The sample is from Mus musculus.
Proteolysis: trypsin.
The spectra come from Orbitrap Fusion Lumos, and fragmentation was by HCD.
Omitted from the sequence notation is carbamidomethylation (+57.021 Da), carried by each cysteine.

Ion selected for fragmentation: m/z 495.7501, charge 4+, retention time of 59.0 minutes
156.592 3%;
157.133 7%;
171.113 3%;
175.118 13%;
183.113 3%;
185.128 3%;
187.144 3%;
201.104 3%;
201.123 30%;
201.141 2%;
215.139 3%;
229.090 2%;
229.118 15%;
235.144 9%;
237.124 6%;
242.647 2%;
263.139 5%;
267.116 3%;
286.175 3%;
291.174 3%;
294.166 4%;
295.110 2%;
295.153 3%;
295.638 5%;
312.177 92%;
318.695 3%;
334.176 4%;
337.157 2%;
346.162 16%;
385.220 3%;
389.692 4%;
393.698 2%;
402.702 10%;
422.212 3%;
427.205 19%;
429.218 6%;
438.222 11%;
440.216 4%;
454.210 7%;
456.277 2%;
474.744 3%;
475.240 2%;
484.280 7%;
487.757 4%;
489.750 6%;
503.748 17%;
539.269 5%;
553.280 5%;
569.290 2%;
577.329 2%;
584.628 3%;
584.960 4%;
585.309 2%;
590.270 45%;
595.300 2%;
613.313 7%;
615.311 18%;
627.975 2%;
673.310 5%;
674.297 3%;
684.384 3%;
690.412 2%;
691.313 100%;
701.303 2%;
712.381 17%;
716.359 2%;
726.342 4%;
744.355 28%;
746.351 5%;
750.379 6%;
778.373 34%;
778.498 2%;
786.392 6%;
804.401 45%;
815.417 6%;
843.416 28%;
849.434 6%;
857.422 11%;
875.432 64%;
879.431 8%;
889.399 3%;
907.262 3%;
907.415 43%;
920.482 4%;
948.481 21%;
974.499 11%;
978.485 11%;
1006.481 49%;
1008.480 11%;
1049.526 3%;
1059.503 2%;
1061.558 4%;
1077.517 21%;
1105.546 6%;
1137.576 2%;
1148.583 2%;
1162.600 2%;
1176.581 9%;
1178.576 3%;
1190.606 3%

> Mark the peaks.
m/z 175.12: y1
m/z 312.18: y2
m/z 156.59: y2(2+)
m/z 427.21: y3
m/z 590.27: y4
m/z 295.64: y4(2+)
m/z 691.31: y5
m/z 346.16: y5(2+)
m/z 804.40: y6
m/z 402.70: y6(2+)
m/z 875.43: y7
m/z 438.22: y7(2+)
m/z 974.50: y8
m/z 487.76: y8(2+)
m/z 1137.58: y9
m/z 569.29: y9(2+)
m/z 584.63: y14(3+)
m/z 229.12: b2
m/z 484.28: b4
m/z 242.65: b4(2+)
m/z 291.17: b5(2+)
m/z 712.38: b6
m/z 843.42: b7
m/z 422.21: b7(2+)
m/z 1006.48: b8
m/z 503.75: b8(2+)
m/z 1105.55: b9
m/z 553.28: b9(2+)
m/z 1176.58: b10
m/z 294.17: y2-H2O
m/z 295.15: y2-NH3
m/z 673.31: y5-H2O
m/z 674.30: y5-NH3
m/z 337.16: y5-H2O(2+)
m/z 786.39: y6-H2O
m/z 393.70: y6-H2O(2+)
m/z 857.42: y7-H2O
m/z 429.22: y7-H2O(2+)
m/z 201.12: a2
m/z 684.38: a6
m/z 978.49: a8
m/z 157.13: AL-CO internal
m/z 171.11: VA internal
m/z 185.13: AL internal
m/z 187.14: LT-CO internal
m/z 215.14: LT internal
m/z 235.14: YV-CO internal
m/z 263.14: YV internal
m/z 267.12: MY-CO internal
m/z 286.18: ALT internal
m/z 295.11: MY internal
m/z 334.18: YVA internal
m/z 385.22: EVR internal
m/z 584.96: y14(3+) M+1

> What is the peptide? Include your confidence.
{"VEVRPMMYVALTYDHR": "99%"}

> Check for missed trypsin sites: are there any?
No missed sites.

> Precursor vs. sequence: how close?
The m/z calculates to 495.7512, so the error is -2.2 ppm.